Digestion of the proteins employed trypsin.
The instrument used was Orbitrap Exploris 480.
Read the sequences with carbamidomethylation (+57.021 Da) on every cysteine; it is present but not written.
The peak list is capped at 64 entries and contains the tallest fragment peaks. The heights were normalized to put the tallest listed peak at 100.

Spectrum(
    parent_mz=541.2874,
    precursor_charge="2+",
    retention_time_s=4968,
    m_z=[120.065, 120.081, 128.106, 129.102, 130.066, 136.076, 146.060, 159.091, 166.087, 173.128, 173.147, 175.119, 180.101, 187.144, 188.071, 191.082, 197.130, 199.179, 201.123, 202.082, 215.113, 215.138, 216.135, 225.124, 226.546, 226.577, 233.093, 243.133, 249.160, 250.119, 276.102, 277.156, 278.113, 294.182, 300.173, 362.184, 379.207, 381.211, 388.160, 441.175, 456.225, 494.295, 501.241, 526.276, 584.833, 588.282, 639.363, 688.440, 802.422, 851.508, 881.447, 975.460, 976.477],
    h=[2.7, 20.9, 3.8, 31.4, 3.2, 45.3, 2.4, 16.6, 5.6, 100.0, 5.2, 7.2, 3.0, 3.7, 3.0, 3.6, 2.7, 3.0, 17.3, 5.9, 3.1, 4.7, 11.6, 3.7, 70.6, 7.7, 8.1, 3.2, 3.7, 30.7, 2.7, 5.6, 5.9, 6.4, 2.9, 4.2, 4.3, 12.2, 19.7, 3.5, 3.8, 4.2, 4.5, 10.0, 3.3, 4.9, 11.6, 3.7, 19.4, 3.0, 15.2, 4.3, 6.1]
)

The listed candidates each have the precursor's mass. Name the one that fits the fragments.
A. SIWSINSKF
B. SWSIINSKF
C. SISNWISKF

Choice C, SISNWISKF. b and y ions matched to peaks: 5 for A, 3 for B and 7 for C.

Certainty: secure
Ions assigned:
166.087: y1
294.182: y2
381.211: y3
494.295: y4
881.447: y7
201.123: b2
588.282: b5
277.156: y2-NH3
173.128: a2
388.160: internal SNW
501.241: internal ISNW
120.081: immonium F
159.091: immonium W